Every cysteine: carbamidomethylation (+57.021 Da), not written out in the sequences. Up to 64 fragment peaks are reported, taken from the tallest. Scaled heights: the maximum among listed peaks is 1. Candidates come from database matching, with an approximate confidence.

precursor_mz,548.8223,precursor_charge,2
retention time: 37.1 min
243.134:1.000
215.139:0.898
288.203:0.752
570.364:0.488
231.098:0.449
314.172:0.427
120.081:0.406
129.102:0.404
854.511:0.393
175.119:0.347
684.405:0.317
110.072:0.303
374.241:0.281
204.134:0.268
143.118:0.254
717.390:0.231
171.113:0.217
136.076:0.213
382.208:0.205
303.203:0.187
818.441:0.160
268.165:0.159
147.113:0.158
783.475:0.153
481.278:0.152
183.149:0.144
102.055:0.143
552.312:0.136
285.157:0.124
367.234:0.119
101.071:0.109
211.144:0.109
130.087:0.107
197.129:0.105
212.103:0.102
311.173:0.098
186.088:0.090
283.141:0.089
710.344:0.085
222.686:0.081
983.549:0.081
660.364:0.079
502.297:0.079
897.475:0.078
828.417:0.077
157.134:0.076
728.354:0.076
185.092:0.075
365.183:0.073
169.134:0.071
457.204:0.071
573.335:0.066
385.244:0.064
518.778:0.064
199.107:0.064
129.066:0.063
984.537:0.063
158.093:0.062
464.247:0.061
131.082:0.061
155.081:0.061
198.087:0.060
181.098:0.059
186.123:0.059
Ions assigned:
147.113,y1
204.134,y2
303.203,y3
374.241,y4
570.364,y6
684.405,y7
783.475,y8
854.511,y9
983.549,y10
243.134,b2
314.172,b3
129.102,y1-H2O
130.087,y1-NH3
186.123,y2-H2O
215.139,a2
268.165,PVA internal
285.157,AVN internal
311.173,VNP internal
367.234,PVAV internal
382.208,AVNP internal
102.055,immonium E
Top candidate: LEAVNPVAVGK
Confidence in the match: very strong
Runners-up: n/a
Chemical formula: C49H85N13O15 | Matched intensity: 50% | Backbone bonds with an ion: 9 of 10 | Protein: 2-oxoadipate dehydrogenase complex component E1 (DHTKD1, Q96HY7)

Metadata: Derived from Homo sapiens. Sample conditions: material: liver tissue; method: LC-MS/MS, Q Exactive HF. The fragments were produced by HCD.